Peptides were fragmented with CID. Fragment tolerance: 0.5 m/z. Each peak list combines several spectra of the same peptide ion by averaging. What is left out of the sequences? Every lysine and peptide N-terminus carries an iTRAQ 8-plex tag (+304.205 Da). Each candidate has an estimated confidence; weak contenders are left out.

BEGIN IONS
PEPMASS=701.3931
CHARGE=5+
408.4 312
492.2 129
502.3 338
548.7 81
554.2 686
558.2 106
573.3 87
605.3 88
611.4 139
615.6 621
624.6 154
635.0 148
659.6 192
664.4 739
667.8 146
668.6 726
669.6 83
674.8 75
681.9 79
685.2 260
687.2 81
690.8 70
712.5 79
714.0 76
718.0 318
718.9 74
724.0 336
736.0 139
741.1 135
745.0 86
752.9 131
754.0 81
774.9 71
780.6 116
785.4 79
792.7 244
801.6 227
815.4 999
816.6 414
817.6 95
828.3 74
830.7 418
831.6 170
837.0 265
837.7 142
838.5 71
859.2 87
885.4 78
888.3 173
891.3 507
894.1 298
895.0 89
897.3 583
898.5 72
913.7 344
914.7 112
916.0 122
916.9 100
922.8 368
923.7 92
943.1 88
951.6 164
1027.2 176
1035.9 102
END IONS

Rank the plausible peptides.
DFGSIDILVHSLANGPEVSKPLLETSR (very strong)

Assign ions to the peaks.
815.4 [y7]; 830.7 [y12++]; 816.6 [y7 isotope]; 922.8 [b15++]; 913.7 [b15-H2O++]; 408.4 [y7++]; 894.1 [b14++ or y22+++]; 837.0 [b13++]; 801.6 [b12++]; 951.6 [y15++]; 635.0 [y15+++]; 492.2 [y4]; 916.0 [y14++]; 1035.9 [b17++]; 605.3 [y5]; 859.2 [y13++]; 745.0 [b11++]

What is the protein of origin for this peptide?
Enoyl-[acyl-carrier-protein] reductase [NADH], chloroplastic (MOD1, Q9SLA8), residues 202 to 228.

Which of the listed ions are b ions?
b11, b12, b13, b15 and b17.

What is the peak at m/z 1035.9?
The ion b17++ gives the peak at m/z 1035.9; it corresponds to the first 17 residues (DFGSIDILVHSLANGPE), charge 2+.

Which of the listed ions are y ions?
y4, y5, y7, y12, y13, y14 and y15.